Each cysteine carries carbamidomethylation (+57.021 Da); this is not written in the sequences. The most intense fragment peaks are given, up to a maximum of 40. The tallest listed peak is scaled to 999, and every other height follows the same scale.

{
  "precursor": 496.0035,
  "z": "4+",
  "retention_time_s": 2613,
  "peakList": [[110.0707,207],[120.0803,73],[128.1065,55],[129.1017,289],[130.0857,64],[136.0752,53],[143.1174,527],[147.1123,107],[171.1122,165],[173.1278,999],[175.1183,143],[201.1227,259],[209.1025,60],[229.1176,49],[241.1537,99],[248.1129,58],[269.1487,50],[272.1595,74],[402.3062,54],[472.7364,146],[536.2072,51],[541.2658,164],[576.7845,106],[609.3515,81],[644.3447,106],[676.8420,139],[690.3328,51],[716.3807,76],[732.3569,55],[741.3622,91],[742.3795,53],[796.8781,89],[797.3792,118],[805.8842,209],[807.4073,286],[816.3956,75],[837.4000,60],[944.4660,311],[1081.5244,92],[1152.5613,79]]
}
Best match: TVAVEESIAHHYNNQIR, probability 99%
Modifications: none
Calculated monoisotopic mass: 1979.9813 Da
Precursor error: +1.8 ppm
Bonds covered: 11 of 16
Protein: NADPH-dependent 3-demethoxyubiquinone 3-hydroxylase, mitochondrial (COQ7, Q99807)
Taxon: Homo sapiens
Stretches of unproven order: T1-V2, S7-I8, N13-I16
Peaks accounted for:
mz,ion
110.0707,Imm-H
136.0752,Imm-Y
143.1174,int VA-CO
171.1122,int VA
173.1278,a2+
175.1183,y1+
201.1227,b2+
209.1025,int AH
229.1176,int VE
272.1595,b3+
472.7364,y7++
541.2658,y8++
576.7845,y9++
644.3447,y5+
676.8420,y11++
732.3569,y12-H2O++
741.3622,y12++
796.8781,y13-H2O++
797.3792,y13-H2O++ isotope
805.8842,y13++
807.4073,y6+
944.4660,y7+
1081.5244,y8+
1152.5613,y9+

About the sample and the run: The origin of the sample is Homo sapiens. The sample: clinical group: histologically normal; time: adult; material: heart; extract: SDS-PAGE gel protein fractionation; method: gel fractionation, LTQ Orbitrap Elite; fraction: 19. Fragmentation by HCD.